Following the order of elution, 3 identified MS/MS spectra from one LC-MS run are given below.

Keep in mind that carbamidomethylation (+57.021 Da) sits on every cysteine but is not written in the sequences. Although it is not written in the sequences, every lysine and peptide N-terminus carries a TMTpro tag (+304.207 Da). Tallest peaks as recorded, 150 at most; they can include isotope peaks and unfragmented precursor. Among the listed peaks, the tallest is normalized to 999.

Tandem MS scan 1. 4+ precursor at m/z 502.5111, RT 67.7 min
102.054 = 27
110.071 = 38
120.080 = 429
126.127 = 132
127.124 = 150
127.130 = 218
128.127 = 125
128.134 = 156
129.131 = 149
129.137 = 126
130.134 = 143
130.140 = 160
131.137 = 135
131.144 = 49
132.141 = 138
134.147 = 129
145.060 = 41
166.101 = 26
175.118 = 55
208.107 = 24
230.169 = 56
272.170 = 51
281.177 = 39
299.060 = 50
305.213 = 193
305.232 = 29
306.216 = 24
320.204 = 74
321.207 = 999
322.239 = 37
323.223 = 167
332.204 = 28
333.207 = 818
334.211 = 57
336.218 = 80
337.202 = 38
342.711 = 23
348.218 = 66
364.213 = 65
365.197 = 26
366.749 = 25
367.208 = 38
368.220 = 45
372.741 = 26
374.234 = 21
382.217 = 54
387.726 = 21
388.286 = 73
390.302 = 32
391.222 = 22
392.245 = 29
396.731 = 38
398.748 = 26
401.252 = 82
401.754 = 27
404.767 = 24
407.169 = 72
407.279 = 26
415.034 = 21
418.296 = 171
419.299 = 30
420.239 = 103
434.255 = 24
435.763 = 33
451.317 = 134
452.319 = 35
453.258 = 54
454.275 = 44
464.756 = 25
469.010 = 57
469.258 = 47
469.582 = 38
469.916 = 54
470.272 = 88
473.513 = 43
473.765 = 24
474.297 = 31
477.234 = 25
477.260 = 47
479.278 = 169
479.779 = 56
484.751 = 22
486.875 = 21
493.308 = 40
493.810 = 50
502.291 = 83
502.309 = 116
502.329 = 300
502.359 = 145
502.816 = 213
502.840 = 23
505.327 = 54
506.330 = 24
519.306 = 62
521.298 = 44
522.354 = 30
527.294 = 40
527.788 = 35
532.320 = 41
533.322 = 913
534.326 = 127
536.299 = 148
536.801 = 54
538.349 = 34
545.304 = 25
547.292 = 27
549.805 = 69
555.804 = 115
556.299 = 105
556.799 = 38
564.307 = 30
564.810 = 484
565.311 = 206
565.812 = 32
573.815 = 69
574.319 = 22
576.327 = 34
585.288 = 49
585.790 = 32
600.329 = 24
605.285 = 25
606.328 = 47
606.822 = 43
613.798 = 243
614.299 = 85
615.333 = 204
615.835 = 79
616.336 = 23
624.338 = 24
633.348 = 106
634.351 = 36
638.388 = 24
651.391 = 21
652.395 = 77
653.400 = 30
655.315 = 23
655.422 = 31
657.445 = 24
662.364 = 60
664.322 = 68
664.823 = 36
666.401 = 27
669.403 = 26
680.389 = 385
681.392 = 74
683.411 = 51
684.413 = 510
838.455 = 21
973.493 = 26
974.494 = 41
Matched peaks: y1 = 175.118; y3(2+) = 372.741; y4(2+) = 401.252; y5(2+) = 484.751; y7(2+) = 585.288; y8(2+) = 613.798; y9(2+) = 664.322; b1 = 418.296; b2 = 533.322; b3 = 680.389; b5 = 838.455; y5-H3PO4(2+) = 435.763; y6-H3PO4(2+) = 479.278; y7-H3PO4(2+) = 536.299; y8-H3PO4(2+) = 564.810; y8-NH3(2+) = 605.285; y9-H3PO4(2+) = 615.333; y9-H2O(2+) = 655.315; a1 = 390.302; a2 = 505.327; a3 = 652.395; Imm-H = 110.071; Imm-F = 120.080; intact tag = 305.213; tag reporter = 126.127; tag reporter = 127.124; tag reporter = 127.130; tag reporter = 128.127; tag reporter = 128.134; tag reporter = 129.131; tag reporter = 129.137; tag reporter = 130.134; tag reporter = 130.140; tag reporter = 131.137; tag reporter = 131.144; tag reporter = 132.141; tag reporter = 134.147; intact tag 13C = 306.216; y4(2+) 13C = 401.754; b1 13C = 419.299; y6-H3PO4(2+) 13C = 479.779; a2 13C = 506.330; b2 13C = 534.326; y7-H3PO4(2+) 13C = 536.801; y8-H3PO4(2+) 13C = 565.311; y8-H3PO4(2+) 13C2 = 565.812; y7(2+) 13C = 585.790; y8(2+) 13C = 614.299; y9-H3PO4(2+) 13C = 615.835; y9-H3PO4(2+) 13C2 = 616.336; a3 13C = 653.400; y9(2+) 13C = 664.823; b3 13C = 681.392
Candidates: {"LDFTGNSS[+79.9663]GHKR": 0.90, "LDFTGNS[+79.9663]SGHKR": 0.05}

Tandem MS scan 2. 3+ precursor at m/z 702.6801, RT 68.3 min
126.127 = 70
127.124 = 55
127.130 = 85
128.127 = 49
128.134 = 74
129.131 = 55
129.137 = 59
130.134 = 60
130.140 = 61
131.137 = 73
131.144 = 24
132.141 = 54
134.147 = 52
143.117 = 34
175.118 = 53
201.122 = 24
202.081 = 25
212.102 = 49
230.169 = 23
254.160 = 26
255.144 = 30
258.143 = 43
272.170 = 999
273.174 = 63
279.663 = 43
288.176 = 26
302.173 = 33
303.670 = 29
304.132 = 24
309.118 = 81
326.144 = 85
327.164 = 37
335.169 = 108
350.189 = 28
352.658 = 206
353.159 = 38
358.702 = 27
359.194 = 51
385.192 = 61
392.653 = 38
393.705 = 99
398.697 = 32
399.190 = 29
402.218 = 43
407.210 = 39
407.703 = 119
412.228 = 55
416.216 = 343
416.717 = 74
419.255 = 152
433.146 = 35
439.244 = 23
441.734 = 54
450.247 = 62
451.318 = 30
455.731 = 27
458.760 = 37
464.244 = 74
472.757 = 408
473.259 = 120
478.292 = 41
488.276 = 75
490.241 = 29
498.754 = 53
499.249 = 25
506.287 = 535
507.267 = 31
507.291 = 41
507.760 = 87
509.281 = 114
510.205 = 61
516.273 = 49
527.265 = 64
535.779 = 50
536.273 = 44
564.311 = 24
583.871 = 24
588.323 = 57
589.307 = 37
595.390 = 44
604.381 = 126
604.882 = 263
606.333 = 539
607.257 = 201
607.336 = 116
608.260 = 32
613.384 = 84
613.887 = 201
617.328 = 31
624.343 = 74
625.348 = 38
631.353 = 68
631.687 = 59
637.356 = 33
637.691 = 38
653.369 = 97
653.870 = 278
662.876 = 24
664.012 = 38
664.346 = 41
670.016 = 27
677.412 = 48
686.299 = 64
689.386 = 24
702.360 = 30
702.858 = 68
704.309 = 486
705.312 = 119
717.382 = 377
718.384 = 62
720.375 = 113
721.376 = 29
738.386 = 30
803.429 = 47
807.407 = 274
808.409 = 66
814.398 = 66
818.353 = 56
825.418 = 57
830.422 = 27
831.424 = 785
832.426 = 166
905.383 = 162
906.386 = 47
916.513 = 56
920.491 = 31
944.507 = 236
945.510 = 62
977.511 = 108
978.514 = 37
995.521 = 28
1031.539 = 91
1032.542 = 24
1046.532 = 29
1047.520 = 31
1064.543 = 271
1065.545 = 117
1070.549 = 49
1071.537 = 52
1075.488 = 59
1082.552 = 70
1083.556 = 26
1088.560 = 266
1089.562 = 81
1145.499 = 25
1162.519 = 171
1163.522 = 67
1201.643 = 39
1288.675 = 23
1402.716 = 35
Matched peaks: y1 = 175.118; y2 = 272.170; y4 = 510.205; y5 = 607.257; y5(2+) = 304.132; y6 = 704.309; y6(2+) = 352.658; y7 = 818.353; y8 = 905.383; y10 = 1075.488; y11 = 1162.519; b1 = 419.255; b2 = 506.287; b4 = 717.382; b5 = 831.424; b6 = 944.507; b7 = 1031.539; b8 = 1088.560; b9 = 1201.643; b10 = 1288.675; b11 = 1402.716; y2-H2O = 254.160; y2-NH3 = 255.144; y4-H3PO4 = 412.228; y5-H3PO4 = 509.281; y6-H3PO4 = 606.333; y6-H2O = 686.299; y6-H3PO4(2+) = 303.670; y7-H3PO4 = 720.375; y8-H3PO4 = 807.407; y9-H3PO4 = 920.491; y10-H3PO4 = 977.511; y11-H3PO4 = 1064.543; y11-NH3 = 1145.499; b2-H2O = 488.276; b5-NH3 = 814.398; b8-H2O = 1070.549; b8-NH3 = 1071.537; a2 = 478.292; a4 = 689.386; a5 = 803.429; a6 = 916.513; prec-H3PO4(3+) = 670.016; IS internal = 201.122; SN internal = 202.081; PN internal = 212.102; ISG internal = 258.143; PNN internal = 326.144; PPGT[+79.9663] internal = 433.146; tag reporter = 126.127; tag reporter = 127.124; tag reporter = 127.130; tag reporter = 128.127; tag reporter = 128.134; tag reporter = 129.131; tag reporter = 129.137; tag reporter = 130.134; tag reporter = 130.140; tag reporter = 131.137; tag reporter = 131.144; tag reporter = 132.141; tag reporter = 134.147; y2 13C = 273.174; y6(2+) 13C = 353.159; b2 13C = 507.291; y6-H3PO4 13C = 607.336; y5 13C = 608.260; y6 13C = 705.312; b4 13C = 718.384; y7-H3PO4 13C = 721.376; y8-H3PO4 13C = 808.409; b5 13C = 832.426; y8 13C = 906.386; b6 13C = 945.510; y10-H3PO4 13C = 978.514; b7 13C = 1032.542; y11-H3PO4 13C = 1065.545; b8 13C = 1089.562; y11 13C = 1163.522
Candidates: {"NSPNNISGISNPPGT[+79.9663]PR": 0.98}

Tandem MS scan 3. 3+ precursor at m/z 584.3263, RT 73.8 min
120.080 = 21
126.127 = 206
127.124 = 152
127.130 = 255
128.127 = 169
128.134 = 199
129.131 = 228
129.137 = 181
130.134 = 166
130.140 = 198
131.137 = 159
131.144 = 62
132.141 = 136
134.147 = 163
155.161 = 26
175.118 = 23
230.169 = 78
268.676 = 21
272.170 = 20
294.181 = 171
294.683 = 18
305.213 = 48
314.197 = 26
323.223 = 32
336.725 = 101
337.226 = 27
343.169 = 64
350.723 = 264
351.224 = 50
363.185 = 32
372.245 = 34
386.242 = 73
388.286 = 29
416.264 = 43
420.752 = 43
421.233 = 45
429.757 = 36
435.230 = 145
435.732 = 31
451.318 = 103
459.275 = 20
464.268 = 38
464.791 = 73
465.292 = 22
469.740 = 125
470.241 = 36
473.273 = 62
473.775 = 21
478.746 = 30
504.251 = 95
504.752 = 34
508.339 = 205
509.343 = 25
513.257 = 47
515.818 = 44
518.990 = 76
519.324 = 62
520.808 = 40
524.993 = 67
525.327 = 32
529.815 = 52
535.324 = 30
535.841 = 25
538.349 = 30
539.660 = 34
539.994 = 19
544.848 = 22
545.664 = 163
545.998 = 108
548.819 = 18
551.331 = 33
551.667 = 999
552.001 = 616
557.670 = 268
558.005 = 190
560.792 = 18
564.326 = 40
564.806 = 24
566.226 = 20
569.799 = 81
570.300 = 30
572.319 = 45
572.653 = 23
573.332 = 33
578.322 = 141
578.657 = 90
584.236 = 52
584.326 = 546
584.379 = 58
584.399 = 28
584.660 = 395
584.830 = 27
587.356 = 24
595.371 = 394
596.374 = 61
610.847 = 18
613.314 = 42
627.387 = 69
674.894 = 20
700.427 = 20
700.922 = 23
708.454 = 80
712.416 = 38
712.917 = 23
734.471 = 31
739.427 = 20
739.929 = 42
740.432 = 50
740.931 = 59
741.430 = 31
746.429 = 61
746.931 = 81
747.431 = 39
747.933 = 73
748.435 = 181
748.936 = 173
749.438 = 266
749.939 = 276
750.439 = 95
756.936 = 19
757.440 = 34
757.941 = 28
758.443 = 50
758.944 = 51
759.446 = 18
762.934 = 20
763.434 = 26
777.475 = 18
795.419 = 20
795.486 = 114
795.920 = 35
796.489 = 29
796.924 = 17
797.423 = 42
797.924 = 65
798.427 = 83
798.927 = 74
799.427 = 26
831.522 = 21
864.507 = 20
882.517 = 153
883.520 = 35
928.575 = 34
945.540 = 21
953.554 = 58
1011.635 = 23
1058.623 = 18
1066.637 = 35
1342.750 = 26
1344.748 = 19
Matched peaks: y1 = 451.318; y2 = 508.339; y3 = 595.371; y4 = 708.454; y5 = 795.486; y6 = 882.517; y7 = 953.554; y8 = 1066.637; b3(2+) = 343.169; b5(2+) = 435.230; b6(2+) = 478.746; y5-H2O = 777.475; y6-H2O = 864.507; b3-H3PO4 = 587.356; b3-H3PO4(2+) = 294.181; b4-H3PO4(2+) = 350.723; b5-H3PO4(2+) = 386.242; b6-H3PO4(2+) = 429.757; b6-H2O(2+) = 469.740; b7-H3PO4 = 945.540; b7-H3PO4(2+) = 473.273; b7-H2O(2+) = 513.257; b8-H3PO4 = 1058.623; b8-H3PO4(2+) = 529.815; b8-H2O(2+) = 569.799; b9-H3PO4(2+) = 573.332; b9-H2O(2+) = 613.314; prec-H3PO4(3+) = 551.667; prec-H2O(3+) = 578.322; prec(3+) = 584.326; intact tag = 305.213; tag reporter = 126.127; tag reporter = 127.124; tag reporter = 127.130; tag reporter = 128.127; tag reporter = 128.134; tag reporter = 129.131; tag reporter = 129.137; tag reporter = 130.134; tag reporter = 130.140; tag reporter = 131.137; tag reporter = 131.144; tag reporter = 132.141; tag reporter = 134.147; b3-H3PO4(2+) 13C = 294.683; b4-H3PO4(2+) 13C = 351.224; b5(2+) 13C = 435.732; b6-H2O(2+) 13C = 470.241; b7-H3PO4(2+) 13C = 473.775; y2 13C = 509.343; prec-H3PO4(3+) 13C = 552.001; b8-H2O(2+) 13C = 570.300; prec-H2O(3+) 13C = 578.657; prec(3+) 13C = 584.660; y3 13C = 596.374; y5 13C = 796.489; y6 13C = 883.520
Candidates: {"RGS[+79.9663]LASSLSGK": 0.98}

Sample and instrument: Conditions of this sample: fraction: 6. Enzymatic digestion was performed using trypsin. Ion dissociation was performed by HCD.